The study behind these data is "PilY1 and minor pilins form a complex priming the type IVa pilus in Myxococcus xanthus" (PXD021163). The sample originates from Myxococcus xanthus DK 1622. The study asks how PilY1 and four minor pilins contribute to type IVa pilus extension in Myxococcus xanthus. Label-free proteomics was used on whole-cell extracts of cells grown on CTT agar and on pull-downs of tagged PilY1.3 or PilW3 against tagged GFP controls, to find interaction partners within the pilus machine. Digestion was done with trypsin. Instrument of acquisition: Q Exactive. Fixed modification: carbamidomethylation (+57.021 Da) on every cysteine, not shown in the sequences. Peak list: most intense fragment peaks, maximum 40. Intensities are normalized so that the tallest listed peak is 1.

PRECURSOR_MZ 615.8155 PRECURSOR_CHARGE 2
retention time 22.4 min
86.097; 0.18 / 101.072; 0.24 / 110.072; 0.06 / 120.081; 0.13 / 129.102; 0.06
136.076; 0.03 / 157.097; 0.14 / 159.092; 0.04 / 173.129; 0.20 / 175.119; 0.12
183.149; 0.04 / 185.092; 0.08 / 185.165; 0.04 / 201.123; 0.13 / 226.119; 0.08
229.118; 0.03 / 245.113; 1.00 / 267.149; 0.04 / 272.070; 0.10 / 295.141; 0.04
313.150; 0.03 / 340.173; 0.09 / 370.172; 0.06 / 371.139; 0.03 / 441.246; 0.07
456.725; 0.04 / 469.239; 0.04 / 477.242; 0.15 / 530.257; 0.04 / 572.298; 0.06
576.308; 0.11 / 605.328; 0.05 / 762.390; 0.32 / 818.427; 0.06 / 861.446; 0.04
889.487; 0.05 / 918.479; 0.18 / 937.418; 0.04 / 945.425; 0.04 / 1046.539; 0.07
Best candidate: SPQGVWVGTSGR (confidence 0.99)
Elemental formula: C53H83N17O17; Calculated monoisotopic mass: 1229.6153 Da; Mass error: +0.9 ppm; Explained intensity: 40%; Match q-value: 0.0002; Taxon: Myxococcus xanthus; Precursor neutral mass: 1229.616 Da
Fragment assignments:
| m/z | ion |
|---|---|
| 175.119 | y1 |
| 477.242 | y5 |
| 576.308 | y6 |
| 762.390 | y7 |
| 918.479 | y9 |
| 1046.539 | y10 |
| 572.298 | y11 2+ |
| 185.092 | b2 |
| 313.150 | b3 |
| 370.172 | b4 |
| 469.239 | b5 |
| 295.141 | b3-H2O |
| 157.097 | a2 |
| 441.246 | a5 |
| 101.072 | immonium Q |
| 159.092 | immonium W |